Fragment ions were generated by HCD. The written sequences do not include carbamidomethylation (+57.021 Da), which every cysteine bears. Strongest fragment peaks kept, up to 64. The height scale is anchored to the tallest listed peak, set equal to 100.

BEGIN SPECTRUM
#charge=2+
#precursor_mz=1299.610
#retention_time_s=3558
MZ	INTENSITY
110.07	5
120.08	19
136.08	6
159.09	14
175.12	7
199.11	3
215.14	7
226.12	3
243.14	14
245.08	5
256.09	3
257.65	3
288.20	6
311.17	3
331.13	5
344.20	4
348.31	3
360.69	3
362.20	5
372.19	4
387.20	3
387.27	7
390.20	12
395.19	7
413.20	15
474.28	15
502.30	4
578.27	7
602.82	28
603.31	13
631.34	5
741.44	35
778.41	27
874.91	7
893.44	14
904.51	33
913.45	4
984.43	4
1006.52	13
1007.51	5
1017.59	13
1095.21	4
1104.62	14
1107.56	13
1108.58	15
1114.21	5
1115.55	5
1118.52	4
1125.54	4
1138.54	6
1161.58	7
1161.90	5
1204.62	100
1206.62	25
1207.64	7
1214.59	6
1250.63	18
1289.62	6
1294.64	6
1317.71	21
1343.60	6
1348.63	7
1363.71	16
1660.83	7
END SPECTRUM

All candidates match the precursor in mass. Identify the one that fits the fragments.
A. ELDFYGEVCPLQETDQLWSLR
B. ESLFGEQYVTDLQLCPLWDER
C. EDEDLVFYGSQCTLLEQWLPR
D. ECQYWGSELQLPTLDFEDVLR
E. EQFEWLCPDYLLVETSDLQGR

Result: D, ECQYWGSELQLPTLDFEDVLR.

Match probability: 0.99
Ion assignments: {"120.08": "imm(F)", "136.08": "imm(Y)", "159.09": "imm(W)", "175.12": "y1", "199.11": "internal PT", "215.14": "internal TL", "243.14": "internal EL", "245.08": "internal ED", "288.20": "y2", "387.27": "y3", "502.30": "y4", "602.82": "y10++", "631.34": "y5", "778.41": "y6", "893.44": "y7", "1006.52": "y8", "1107.56": "y9", "1204.62": "y10", "1317.71": "y11"}